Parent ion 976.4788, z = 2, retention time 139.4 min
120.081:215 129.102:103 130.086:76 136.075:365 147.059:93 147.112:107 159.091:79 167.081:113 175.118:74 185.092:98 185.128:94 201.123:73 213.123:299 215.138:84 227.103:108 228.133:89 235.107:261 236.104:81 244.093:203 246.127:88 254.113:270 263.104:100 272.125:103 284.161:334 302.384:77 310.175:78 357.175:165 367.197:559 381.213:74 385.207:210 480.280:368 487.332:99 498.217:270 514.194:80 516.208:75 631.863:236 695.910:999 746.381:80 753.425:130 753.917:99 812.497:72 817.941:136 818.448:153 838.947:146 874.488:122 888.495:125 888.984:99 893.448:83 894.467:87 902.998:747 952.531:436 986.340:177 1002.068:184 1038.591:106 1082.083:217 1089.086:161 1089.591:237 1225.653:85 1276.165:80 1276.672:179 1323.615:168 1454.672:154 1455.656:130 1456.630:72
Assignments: {"147.112": "y_1 +K", "310.175": "y_2 +Y", "381.213": "y_3 +A", "746.381": "y_6 +HDI", "893.448": "y_7 +F", "1323.615": "y_11", "213.123": "b_2 +[Formyl]-AI", "284.161": "b_3 +A", "385.207": "b_4 +T", "129.102": "y_1-H2O", "130.086": "y_1-NH3", "367.197": "b_4-H2O", "480.280": "b_5-H2O", "185.128": "a_2", "120.081": "imm. F", "136.075": "imm. Y"}
Match: [Formyl]-AIATLMSDEVFHDIAYK
Certainty: fairly confident, 85%
Alternative assignments: nothing close
Precursor neutral mass: 1950.943 Da | Residues the ladder does not order: A1-I2, L5-M6, S7-V10, H12-I14

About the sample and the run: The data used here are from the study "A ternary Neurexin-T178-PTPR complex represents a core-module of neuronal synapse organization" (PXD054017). Species in the dataset: Mus musculus and Rattus norvegicus. Enzyme used for proteolysis: trypsin. Which fragmentation method? HCD.